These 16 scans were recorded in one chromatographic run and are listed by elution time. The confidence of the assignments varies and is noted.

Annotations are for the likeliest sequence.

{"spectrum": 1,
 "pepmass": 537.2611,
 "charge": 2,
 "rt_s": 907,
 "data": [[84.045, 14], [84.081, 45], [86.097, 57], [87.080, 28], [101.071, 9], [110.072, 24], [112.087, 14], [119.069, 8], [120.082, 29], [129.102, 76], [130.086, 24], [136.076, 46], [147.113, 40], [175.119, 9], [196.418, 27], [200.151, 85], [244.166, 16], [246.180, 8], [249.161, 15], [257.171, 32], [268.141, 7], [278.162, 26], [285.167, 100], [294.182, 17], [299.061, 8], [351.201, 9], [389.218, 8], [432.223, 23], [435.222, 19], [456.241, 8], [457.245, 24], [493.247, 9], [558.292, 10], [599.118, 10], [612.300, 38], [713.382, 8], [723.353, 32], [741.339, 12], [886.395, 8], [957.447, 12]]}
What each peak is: nothing assigned
Ranked matches: no peptide assigned

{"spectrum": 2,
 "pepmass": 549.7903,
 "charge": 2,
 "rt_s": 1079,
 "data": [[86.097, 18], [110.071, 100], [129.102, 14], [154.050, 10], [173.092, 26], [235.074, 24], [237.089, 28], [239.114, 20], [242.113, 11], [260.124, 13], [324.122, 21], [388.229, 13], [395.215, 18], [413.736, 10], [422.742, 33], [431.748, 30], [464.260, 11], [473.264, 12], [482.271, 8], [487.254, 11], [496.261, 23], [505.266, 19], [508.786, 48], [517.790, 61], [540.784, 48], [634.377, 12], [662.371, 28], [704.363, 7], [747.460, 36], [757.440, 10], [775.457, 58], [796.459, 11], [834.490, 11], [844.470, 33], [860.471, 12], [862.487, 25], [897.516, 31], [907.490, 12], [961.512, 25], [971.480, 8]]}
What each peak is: nothing assigned
Ranked matches: unknown

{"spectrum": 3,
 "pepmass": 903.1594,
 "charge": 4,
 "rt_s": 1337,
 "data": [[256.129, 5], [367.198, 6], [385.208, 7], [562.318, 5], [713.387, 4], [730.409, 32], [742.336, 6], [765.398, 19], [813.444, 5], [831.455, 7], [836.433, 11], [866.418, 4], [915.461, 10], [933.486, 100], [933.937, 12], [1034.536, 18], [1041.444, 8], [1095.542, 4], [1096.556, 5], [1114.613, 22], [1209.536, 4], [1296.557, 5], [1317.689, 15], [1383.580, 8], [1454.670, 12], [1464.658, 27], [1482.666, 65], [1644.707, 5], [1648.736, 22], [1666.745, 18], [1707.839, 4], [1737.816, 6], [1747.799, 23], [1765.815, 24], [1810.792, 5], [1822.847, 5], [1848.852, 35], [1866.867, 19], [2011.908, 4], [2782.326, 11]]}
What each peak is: nothing assigned
Ranked matches: no reliable match

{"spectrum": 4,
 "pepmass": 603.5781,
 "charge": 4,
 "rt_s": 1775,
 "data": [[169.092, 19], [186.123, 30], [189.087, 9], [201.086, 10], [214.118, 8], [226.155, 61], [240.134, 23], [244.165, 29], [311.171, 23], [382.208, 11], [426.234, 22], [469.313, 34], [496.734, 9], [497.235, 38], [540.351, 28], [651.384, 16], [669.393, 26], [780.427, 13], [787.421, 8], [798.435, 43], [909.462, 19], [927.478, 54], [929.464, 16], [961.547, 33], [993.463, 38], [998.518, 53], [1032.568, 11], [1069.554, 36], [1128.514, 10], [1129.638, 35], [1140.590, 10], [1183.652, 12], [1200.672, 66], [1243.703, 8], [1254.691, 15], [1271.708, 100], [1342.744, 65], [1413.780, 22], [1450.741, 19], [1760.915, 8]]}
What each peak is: nothing assigned
Ranked matches: unassigned

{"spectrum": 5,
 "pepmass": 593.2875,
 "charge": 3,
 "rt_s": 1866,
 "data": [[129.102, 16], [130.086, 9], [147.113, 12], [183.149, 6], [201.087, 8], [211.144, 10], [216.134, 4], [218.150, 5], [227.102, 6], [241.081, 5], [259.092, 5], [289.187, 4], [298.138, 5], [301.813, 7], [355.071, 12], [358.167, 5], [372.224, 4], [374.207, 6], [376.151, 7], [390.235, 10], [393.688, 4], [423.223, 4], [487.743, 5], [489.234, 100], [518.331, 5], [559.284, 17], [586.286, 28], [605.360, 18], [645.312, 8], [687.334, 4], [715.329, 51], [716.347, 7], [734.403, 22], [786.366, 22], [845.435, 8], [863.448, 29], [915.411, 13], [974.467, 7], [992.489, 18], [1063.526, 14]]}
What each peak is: nothing assigned
Ranked matches: no peptide assigned

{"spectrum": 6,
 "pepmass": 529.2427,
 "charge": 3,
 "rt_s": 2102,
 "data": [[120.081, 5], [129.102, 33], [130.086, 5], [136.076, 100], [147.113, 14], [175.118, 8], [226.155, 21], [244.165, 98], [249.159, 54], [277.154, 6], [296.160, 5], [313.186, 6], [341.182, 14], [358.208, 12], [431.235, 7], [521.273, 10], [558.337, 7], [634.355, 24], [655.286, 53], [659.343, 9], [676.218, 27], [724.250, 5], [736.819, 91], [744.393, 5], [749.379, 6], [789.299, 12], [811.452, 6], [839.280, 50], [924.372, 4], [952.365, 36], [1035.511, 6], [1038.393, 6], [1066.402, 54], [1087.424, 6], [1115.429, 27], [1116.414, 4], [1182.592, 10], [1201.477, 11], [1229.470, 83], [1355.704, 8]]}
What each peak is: nothing assigned
Ranked matches: none found

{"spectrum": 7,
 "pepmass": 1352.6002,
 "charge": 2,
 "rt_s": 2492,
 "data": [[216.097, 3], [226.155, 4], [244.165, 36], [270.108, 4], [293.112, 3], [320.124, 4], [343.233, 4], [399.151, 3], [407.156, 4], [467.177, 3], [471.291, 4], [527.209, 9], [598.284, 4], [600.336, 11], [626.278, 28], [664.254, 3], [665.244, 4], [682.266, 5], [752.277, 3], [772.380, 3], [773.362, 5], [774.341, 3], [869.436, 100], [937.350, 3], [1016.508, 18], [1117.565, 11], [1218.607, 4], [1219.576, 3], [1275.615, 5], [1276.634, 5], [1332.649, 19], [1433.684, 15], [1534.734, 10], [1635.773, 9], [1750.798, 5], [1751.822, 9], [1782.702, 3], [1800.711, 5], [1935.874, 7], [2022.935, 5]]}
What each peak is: 244.165 is y2+ +PK, 226.155 is y2-H2O+, 1433.684 is y12-NH3+, 216.097 is a2+
Ranked matches:
  ENITYM(+15.99)MMSHVAEQEEMFRSPK (0.15)
  ENITYMM(+15.99)MSHVAEQEEMFRSPK (0.10)
  ENITYMMM(+15.99)SHVAEQEEMFRSPK (0.10)
  ENITYMMMSHVAEQEEM(+15.99)FRSPK (0.05)
These differ only in where the modification sits.

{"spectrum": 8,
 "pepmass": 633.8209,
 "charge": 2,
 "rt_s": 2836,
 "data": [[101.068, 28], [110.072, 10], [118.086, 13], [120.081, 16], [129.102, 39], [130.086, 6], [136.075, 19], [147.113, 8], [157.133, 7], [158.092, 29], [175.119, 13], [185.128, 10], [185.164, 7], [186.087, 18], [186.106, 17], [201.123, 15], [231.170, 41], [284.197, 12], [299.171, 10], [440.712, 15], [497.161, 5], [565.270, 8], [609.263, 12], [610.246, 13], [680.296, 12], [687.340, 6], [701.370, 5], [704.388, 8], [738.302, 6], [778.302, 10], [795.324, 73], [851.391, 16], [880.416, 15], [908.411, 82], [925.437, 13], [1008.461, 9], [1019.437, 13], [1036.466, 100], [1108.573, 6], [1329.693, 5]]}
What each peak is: nothing assigned
Ranked matches: no peptide assigned

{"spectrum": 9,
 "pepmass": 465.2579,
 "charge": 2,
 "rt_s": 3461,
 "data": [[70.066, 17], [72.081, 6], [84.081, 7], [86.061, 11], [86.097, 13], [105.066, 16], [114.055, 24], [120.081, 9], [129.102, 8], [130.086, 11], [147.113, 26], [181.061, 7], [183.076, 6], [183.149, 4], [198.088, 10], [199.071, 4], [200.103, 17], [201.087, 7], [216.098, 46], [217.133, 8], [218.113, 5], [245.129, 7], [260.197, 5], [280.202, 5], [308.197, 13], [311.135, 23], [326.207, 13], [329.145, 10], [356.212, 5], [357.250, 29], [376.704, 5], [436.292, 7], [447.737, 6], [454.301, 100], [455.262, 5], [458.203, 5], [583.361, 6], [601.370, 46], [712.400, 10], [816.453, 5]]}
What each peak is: nothing assigned
Ranked matches: no reliable match

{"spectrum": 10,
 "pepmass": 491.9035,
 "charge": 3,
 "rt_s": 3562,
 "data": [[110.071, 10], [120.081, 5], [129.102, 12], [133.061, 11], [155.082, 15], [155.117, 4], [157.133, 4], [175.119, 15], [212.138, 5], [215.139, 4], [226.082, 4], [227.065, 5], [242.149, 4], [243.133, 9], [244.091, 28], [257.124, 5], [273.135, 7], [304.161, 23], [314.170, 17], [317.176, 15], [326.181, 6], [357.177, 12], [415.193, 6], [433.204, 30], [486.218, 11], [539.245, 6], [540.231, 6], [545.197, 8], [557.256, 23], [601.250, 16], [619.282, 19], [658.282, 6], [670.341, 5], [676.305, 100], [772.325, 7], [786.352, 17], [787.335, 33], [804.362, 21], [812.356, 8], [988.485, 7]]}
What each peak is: 175.119 is y1+ +R, 304.161 is y2+ +E, 988.485 is y8+, 486.218 is b5+, 601.250 is b6+ +D, 415.193 is y3-NH3+, 314.170 is y5-H2O++
Ranked matches:
  EAVEGDVEGRQER (0.40)

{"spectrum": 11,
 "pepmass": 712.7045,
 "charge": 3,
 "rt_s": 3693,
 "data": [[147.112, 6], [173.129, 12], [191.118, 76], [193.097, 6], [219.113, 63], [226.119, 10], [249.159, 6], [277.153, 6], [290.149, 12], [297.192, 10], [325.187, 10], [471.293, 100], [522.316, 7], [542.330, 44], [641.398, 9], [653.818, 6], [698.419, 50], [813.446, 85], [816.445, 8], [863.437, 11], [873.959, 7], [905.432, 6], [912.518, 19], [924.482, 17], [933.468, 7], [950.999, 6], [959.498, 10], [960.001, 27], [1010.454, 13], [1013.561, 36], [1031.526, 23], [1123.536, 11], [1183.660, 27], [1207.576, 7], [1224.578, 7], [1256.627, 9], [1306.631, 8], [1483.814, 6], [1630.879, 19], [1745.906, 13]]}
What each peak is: nothing assigned
Ranked matches: unknown
Several fragments fit a peptide of similar m/z: AFATDFGDKGITVNGVAPGGIK (3+), giving 147.112 is y1+, 219.113 is b2+, 290.149 is b3+, 471.293 is y5+, 542.330 is y6+, 641.398 is y7+, 698.419 is y8+, 1010.454 is b10+, 1123.536 is b11+

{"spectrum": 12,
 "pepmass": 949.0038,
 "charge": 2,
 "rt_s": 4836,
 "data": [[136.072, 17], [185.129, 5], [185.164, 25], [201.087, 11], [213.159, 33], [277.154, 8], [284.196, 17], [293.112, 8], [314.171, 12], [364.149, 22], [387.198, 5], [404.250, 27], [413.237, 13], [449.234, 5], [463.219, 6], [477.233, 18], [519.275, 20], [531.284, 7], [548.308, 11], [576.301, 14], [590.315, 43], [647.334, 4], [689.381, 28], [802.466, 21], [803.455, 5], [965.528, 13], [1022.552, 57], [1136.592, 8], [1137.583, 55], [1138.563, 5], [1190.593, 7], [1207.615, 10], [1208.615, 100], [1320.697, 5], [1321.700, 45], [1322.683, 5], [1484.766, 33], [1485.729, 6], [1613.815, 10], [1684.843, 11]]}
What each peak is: nothing assigned
Ranked matches: none found
Several fragments fit a peptide of similar m/z: VLAEYLANGYLVADSGLK (2+), giving 213.159 is b2+, 284.196 is b3+, 404.250 is y4+, 413.237 is b4+, 519.275 is y5+, 576.301 is b5+, 590.315 is y6+, 689.381 is y7+, 802.466 is y8+, 965.528 is y9+, 1022.552 is y10+, 1136.592 is y11+

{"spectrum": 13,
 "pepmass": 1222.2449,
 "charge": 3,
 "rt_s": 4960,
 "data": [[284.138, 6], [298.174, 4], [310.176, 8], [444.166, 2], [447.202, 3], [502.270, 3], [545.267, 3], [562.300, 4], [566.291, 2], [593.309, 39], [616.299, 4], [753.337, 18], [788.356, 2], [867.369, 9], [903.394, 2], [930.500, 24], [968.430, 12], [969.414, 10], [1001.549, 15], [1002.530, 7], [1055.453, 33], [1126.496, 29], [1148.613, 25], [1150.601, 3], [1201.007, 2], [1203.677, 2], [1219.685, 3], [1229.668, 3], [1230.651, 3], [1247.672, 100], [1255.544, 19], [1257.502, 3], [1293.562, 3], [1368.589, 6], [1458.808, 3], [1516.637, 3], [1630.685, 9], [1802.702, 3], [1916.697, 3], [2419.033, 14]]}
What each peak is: nothing assigned
Ranked matches: no peptide assigned
Several fragments fit a peptide of similar m/z: KVGYNPATVAFVPISGFNGDNM(+15.99)LEASTNC(+57.02)PWYK (3+), giving 310.176 is y2+, 562.300 is b5+, 593.309 is y4+, 753.337 is y5+, 930.500 is b9+, 968.430 is y7+, 1126.496 is y9+, 1148.613 is b11+, 1247.672 is b12+, 1255.544 is y10+

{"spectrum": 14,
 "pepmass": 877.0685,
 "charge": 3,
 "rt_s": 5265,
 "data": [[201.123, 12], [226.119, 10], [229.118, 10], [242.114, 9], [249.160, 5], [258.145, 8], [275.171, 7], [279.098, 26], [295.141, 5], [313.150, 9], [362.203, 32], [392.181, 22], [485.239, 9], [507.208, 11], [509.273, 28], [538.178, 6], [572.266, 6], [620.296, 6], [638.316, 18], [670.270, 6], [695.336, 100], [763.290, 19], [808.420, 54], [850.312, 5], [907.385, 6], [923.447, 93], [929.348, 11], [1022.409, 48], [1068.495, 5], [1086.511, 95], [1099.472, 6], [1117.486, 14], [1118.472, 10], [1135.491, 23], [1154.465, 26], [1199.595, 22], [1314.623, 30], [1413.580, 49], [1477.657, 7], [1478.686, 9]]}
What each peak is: nothing assigned
Ranked matches: no peptide assigned

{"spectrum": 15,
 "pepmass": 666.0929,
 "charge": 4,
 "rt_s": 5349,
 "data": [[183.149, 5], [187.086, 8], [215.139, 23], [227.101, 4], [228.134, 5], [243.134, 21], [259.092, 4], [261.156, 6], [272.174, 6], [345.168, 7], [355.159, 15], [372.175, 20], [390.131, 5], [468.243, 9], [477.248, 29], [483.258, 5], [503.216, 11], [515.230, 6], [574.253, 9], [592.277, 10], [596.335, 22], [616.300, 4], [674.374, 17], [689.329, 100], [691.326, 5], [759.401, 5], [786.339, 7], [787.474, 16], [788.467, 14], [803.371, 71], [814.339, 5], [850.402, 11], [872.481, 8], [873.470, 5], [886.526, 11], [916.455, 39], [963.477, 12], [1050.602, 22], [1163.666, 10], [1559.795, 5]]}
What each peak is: nothing assigned
Ranked matches: no reliable match
Several fragments fit a peptide of similar m/z: IEEMLAYLKPEQLWINPDC(+57.02)GLK (4+), giving 243.134 is b2+, 372.175 is b3+, 477.248 is y4+, 503.216 is b4+, 592.277 is y5+, 616.300 is b5+, 689.329 is y6+, 803.371 is y7+, 850.402 is b7+, 916.455 is y8+

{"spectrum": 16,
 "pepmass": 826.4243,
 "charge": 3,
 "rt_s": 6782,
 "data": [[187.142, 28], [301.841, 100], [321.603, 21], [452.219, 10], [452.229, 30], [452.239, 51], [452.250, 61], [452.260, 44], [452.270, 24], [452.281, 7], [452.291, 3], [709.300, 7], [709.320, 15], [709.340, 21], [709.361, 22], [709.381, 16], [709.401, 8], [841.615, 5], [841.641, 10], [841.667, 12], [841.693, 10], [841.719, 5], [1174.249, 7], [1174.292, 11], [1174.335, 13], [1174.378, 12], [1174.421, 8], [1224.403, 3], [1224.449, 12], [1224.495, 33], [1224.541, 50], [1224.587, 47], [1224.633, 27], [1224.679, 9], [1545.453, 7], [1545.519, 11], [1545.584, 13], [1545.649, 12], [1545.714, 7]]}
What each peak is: nothing assigned
Ranked matches: unassigned

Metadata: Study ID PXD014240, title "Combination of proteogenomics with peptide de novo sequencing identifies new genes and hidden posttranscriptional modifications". Species sampled: Sordaria macrospora. Conditions of this sample: strain: R19027 (wild type); genotype: wild type; genome: PRJNA391581; material: mycelium; time: 7 days; medium: BMM liquid medium; method: trypsin digestion, pH 8. The protease here was trypsin.